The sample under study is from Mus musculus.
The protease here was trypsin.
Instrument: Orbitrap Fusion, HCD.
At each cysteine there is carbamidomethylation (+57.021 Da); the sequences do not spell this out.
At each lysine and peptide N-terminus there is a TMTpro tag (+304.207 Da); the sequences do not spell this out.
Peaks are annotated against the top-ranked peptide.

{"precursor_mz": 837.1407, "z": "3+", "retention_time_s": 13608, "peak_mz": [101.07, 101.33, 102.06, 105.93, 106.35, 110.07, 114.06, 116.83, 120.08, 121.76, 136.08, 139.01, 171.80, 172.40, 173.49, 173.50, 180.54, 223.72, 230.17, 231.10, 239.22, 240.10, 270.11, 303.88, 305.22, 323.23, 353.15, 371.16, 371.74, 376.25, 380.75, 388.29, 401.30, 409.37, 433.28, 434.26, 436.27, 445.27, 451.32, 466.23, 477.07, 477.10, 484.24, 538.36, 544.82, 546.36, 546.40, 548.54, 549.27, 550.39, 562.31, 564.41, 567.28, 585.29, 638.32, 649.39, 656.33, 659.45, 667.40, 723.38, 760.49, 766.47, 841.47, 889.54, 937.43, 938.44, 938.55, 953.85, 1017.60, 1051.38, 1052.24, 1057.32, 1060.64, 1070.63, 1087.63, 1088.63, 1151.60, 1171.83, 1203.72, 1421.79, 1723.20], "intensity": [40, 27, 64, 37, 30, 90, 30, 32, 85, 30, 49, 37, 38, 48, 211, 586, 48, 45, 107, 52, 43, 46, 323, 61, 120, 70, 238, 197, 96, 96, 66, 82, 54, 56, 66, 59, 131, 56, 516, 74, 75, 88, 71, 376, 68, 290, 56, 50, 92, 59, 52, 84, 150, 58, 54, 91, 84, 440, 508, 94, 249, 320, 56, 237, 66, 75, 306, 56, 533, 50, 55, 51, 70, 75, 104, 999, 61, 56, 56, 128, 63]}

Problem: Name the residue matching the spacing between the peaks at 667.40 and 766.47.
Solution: The observed gap, 99.07, agrees with the residue mass of valine (V), 99.07.

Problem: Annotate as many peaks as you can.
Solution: 101.07 -> immonium Q, 102.06 -> immonium E, 231.10 -> internal TE, 270.11 -> internal PGD, 305.22 -> whole tag, 371.16 -> internal PGDT, 376.25 -> b1, 433.28 -> b2, 451.32 -> y1, 484.24 -> internal PGDTL, 538.36 -> y2, 546.36 -> b3, 585.29 -> internal PGDTLT, 649.39 -> y3-H2O, 659.45 -> b4, 667.40 -> y3, 760.49 -> b5, 766.47 -> y4, 889.54 -> b6, 938.55 -> y6, 1017.60 -> b7, 1060.64 -> a8, 1070.63 -> b8-H2O, 1088.63 -> b8, 1421.79 -> y11

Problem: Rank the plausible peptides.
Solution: AGLLTEQAPGDTLTAVESK (0.99)